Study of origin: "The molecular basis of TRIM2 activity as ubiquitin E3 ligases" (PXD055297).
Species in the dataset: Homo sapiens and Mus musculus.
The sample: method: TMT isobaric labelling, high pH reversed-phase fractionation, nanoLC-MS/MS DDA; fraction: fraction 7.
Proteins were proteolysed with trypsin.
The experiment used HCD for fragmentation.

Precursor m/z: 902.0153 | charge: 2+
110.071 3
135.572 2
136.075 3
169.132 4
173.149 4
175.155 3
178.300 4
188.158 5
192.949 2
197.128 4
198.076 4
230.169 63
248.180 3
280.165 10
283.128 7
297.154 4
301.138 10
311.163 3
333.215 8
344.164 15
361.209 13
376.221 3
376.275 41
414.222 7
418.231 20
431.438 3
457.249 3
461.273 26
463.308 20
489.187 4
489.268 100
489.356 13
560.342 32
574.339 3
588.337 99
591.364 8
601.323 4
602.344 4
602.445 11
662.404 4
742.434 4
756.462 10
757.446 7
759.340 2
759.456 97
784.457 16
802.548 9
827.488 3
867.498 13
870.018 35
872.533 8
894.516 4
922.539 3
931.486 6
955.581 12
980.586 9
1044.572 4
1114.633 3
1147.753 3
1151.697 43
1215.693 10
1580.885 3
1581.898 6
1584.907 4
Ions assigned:
* 376.275 = y1 +K(tmt)
* 463.308 = y2 +S
* 591.364 = y3 +Q
* 662.404 = y4 +A
* 759.456 = y5 +P
* 872.533 = y6 +I
* 1215.693 = y9 +PVM(ox)
* 361.209 = b1 +(tmt)-M
* 418.231 = b2 +G
* 489.268 = b3 +A
* 588.337 = b4 +V
* 784.457 = b6 +PV
* 931.486 = b7 +M(ox)
* 1044.572 = b8 +I
* 574.339 = y3-NH3
* 742.434 = y5-NH3
* 955.581 = y7-CH4SO
* 1151.697 = y9-CH4SO
* 867.498 = b7-CH4SO
* 333.215 = a1
* 461.273 = a3
* 560.342 = a4
* 756.462 = a6
* 870.018 = p-CH4SO²⁺
* 169.132 = int(VP-CO)
* 197.128 = int(VP)
* 297.154 = int(PAQ)
* 344.164 = int(PVM(ox))
* 457.249 = int(PVM(ox)I)
* 230.169 = intact tag
Match: (tmt)-MGAVPVM(ox)IPAQSK(tmt)
Estimated confidence: near certain
Other candidates: none close
Formula: C74[13C]8H141N17[15N]2O21S2 | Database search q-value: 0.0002 | Protein: Coxsackievirus and adenovirus receptor homolog (Cxadr, P97792) | Position in protein: 348-360 | Protein's organism: Mus musculus